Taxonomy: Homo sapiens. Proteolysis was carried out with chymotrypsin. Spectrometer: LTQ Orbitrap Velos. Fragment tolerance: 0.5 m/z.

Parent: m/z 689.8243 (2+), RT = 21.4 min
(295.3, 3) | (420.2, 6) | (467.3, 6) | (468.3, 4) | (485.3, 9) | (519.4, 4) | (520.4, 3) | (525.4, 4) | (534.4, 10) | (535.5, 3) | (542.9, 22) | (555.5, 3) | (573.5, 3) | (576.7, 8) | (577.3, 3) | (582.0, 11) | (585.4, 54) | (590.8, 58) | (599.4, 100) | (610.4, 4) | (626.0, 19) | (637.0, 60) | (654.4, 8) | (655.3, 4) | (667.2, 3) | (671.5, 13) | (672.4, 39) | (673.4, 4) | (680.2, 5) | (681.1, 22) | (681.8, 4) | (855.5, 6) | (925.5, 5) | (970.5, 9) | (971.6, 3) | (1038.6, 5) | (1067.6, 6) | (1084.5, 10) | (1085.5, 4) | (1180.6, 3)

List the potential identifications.
AGPDLRNMDNLY, almost certain

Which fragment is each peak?
295.3 y(2), 542.9 b(10)^2, 577.3 y(9)^2, 599.4 b(11)^2, 610.4 b(6), 626.0 y(10)^2, 654.4 y(11)^2, 655.3 y(5), 681.1 precursor-18^2, 855.5 b(8), 925.5 y(7), 970.5 b(9), 971.6 b(9) iso1, 1038.6 y(8), 1067.6 b(10)-17, 1084.5 b(10), 1085.5 b(10) iso1, 1180.6 b(11)-17

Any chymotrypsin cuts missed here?
The number of missed sites is 2: after L5 and L11.

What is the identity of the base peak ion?
m/z 599.4: b(11)^2, the first 11 residues (AGPDLRNMDNL), charge 2+.

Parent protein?
Netrin-G2 (NTNG2, Q96CW9), residues 223 to 234.

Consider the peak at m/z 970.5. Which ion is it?
The peak at m/z 970.5 is b(9): the first 9 residues (AGPDLRNMD), charge 1+.